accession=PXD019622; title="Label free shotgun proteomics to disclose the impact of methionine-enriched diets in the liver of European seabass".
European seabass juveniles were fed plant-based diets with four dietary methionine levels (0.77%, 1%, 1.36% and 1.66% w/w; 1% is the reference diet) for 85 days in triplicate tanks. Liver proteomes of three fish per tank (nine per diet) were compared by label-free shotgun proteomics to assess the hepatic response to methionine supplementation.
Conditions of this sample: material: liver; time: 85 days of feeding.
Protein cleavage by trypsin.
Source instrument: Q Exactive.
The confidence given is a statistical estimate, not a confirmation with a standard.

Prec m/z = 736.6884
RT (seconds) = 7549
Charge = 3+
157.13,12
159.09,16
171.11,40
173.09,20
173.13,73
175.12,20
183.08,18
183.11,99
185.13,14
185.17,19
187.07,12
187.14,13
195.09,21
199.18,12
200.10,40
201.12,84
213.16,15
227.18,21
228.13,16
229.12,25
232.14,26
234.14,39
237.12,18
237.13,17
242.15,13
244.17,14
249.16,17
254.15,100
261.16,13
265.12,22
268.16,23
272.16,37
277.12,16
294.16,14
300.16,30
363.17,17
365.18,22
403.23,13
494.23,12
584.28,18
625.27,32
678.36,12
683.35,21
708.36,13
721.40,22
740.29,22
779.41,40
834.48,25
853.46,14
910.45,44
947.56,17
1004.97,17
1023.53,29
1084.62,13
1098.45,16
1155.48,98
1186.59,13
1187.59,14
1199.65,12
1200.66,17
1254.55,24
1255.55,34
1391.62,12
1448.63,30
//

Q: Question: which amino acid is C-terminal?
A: Lysine [K].

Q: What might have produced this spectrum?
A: VTAVEFLGHVGGMGIDMEMSK (99%)

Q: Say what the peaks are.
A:
171.11 → AV internal
173.09 → TA internal
173.13 → a_2
183.11 → b_2-18
195.09 → GH internal
201.12 → b_2
229.12 → VE internal
234.14 → y_2
237.13 → HV internal
244.17 → a_3
254.15 → b_3-18
261.16 → FL internal
272.16 → b_3
277.12 → EF internal
294.16 → GHV internal
300.16 → AVE internal
365.18 → y_3
494.23 → y_4
625.27 → y_5
740.29 → y_6
1098.45 → y_10
1155.48 → y_11
1254.55 → y_12
1255.55 → y_12+i
1391.62 → y_13
1448.63 → y_14

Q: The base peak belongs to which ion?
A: At m/z 254.15: b_3-18, corresponding to the first 3 residues (VTA), charge 1+ after loss of water.

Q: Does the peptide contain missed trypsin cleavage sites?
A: None.

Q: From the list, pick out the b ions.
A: b2 and b3.